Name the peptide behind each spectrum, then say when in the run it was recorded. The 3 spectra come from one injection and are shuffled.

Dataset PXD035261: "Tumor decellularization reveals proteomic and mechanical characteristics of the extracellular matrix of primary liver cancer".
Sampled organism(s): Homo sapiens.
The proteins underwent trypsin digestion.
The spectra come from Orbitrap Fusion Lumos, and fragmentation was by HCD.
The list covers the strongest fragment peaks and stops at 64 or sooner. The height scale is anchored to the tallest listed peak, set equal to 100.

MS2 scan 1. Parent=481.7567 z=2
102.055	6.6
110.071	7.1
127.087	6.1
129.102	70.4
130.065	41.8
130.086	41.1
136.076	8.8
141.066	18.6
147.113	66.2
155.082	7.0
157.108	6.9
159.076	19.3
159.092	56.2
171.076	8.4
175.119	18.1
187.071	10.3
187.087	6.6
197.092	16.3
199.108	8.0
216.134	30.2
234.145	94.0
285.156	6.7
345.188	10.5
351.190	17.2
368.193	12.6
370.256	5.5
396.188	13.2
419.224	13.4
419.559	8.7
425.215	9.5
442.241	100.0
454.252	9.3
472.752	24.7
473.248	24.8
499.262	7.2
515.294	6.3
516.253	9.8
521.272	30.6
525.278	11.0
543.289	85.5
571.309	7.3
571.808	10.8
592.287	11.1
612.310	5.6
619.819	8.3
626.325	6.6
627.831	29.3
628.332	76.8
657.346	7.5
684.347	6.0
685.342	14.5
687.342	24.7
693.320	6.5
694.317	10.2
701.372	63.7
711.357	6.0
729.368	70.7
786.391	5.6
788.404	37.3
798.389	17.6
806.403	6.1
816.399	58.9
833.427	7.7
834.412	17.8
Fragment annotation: 129.102 y1-H2O, 130.086 y1-NH3, 147.113 y1, 159.092 immonium W, 216.134 y2-H2O, 234.145 y2, 425.215 b4-NH3, 442.241 b4, 472.752 precursor-H2O++, 473.248 precursor-NH3++, 515.294 a5, 521.272 y4, 525.278 b5-H2O, 543.289 b5, 693.320 y6, 701.372 a6, 711.357 b6-H2O, 729.368 b6, 788.404 a7, 798.389 b7-H2O, 806.403 y7, 816.399 b7
Ranking:
1) RIGDTWSK	99%
RT: 24.7 min

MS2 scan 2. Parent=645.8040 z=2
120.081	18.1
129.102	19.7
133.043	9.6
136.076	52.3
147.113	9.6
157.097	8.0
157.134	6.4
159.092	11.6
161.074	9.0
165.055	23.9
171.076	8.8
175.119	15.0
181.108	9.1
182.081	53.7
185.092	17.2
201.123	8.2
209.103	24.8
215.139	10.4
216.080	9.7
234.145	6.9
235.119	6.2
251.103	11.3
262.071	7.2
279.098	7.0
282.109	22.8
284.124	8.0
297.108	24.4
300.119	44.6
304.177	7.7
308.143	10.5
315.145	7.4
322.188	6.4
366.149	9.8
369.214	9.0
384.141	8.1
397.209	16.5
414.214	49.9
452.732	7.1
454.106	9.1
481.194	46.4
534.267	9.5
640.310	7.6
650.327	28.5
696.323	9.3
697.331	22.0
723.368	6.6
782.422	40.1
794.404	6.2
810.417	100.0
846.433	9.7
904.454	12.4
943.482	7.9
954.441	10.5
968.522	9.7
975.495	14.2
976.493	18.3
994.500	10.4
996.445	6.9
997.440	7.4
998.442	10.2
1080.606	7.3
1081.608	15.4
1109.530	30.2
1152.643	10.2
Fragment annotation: 136.076 immonium Y, 157.097 internal-PS-CO, 182.081 y1, 185.092 internal-PS, 235.119 internal-HP, 279.098 y2-H2O, 282.109 internal-PSD-H2O, 284.124 internal-PEG, 297.108 y2, 300.119 internal-PSD, 384.141 y3, 397.209 internal-PEGL, 414.214 b3, 481.194 y4, 640.310 b5, 697.331 b6, 782.422 a7, 810.417 b7, 976.493 b9-H2O, 994.500 b9, 996.445 y9-H2O, 997.440 y9-H2O isotope, 1109.530 b10
Ranking:
1) YLHPEGLPSDY	99%
RT: 38.6 min

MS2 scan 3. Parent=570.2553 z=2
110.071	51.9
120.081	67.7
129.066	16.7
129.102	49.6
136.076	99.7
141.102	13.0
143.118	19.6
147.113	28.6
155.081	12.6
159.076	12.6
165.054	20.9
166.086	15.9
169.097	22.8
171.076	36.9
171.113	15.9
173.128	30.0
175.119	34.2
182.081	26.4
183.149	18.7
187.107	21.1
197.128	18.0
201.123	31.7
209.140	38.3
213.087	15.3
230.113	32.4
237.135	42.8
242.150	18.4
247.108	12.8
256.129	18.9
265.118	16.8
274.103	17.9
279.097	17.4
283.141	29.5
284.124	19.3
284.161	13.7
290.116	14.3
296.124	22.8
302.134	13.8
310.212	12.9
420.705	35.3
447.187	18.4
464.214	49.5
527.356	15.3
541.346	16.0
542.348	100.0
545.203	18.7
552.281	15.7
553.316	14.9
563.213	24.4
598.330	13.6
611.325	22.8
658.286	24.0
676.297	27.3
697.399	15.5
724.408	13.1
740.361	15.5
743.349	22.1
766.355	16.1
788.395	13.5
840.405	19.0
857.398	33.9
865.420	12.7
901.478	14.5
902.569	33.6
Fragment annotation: 136.076 immonium Y, 159.076 b2, 182.081 y1, 274.103 b3, 279.097 y2-NH3, 283.141 internal-PAN, 290.116 internal-TGM, 296.124 y2, 447.187 y4-NH3, 464.214 y4, 545.203 b6-H2O, 563.213 b6, 658.286 b7-H2O, 676.297 b7
Ranking:
1) TGDTGMLPANY	99%
RT: 39.6 min